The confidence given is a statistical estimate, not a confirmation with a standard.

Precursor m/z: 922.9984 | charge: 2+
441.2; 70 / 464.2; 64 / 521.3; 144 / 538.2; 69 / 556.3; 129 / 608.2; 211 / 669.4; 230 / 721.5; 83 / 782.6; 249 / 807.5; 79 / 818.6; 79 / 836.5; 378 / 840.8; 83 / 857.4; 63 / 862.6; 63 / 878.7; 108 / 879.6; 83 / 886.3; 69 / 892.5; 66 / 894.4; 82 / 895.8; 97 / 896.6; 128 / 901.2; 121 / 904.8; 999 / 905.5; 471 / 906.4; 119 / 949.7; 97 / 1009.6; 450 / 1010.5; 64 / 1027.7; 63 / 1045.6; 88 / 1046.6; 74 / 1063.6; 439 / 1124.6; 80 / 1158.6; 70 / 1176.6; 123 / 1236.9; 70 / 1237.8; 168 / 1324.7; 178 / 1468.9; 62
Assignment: [+42.0106]-ALLTDLLNLDLSGSTEK, 99%
Modifications: acetylation on the N-terminus | Formula: C80H137N19O30 | Calculated mass: 1843.9779 Da | Precursor error: +2.4 ppm | Matched intensity: 59% | Bonds covered: 11 of 16 | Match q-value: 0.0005 | Order taken from the database: A1-T4, T15-K17
Assignments: b4 (441.2); y4 (464.2); y5 (521.3); b5-H2O (538.2); b5 (556.3); y6 (608.2); b6 (669.4); y7 (721.5); b7 (782.6); y8-H2O (818.6); y8 (836.5); b8-H2O (878.7); b8 (896.6); y9 (949.7); b9 (1009.6); b9 isotope (1010.5); y10-H2O (1045.6); y10 (1063.6); b10 (1124.6); y11-H2O (1158.6); y11 (1176.6); b11 (1237.8); b12 (1324.7); b14 (1468.9)

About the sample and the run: Proteolytic enzyme: trypsin. Fragmentation by CID; spectra measured on LTQ Orbitrap Velos. MS2 resolution: low (0.5 m/z tolerance).